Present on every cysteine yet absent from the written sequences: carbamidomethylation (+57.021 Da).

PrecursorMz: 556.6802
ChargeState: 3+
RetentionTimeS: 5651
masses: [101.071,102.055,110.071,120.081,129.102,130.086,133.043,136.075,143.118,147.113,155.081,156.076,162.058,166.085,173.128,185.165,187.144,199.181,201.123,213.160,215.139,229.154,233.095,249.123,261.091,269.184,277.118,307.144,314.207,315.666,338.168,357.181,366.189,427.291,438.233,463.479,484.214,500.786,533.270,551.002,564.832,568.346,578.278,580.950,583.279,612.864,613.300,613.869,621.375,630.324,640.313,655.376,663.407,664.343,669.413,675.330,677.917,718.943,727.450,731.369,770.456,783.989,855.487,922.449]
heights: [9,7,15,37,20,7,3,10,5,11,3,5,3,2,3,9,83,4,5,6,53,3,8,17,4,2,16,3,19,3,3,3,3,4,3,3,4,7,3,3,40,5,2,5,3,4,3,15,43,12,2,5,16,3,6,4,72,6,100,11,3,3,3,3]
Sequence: TLVLIGAQGVGRRSLK, 90%
Modifications: none | Error: -1.1 ppm | Precursor neutral mass: 1667.019 Da
Identified fragments: 101.07 (imm(Q)), 129.10 (y1-H2O), 130.09 (y1-NH3), 147.11 (y1), 173.13 (int. SL-CO), 185.17 (int. LV-CO), 187.14 (a2), 201.12 (int. SL), 213.16 (int. LV), 215.14 (b2), 314.21 (b3), 427.29 (b4), 551.00 (p-NH3 3+), 564.83 (y11 2+), 612.86 (y12-NH3 2+), 621.38 (y12 2+), 677.92 (y13 2+), 718.94 (y14-NH3 2+), 727.45 (y14 2+), 783.99 (y15 2+)

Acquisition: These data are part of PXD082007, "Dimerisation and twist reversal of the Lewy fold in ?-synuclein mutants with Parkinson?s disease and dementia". Origin (species): Homo sapiens. Digestion of the proteins employed trypsin. Fragmentation was carried out by HCD.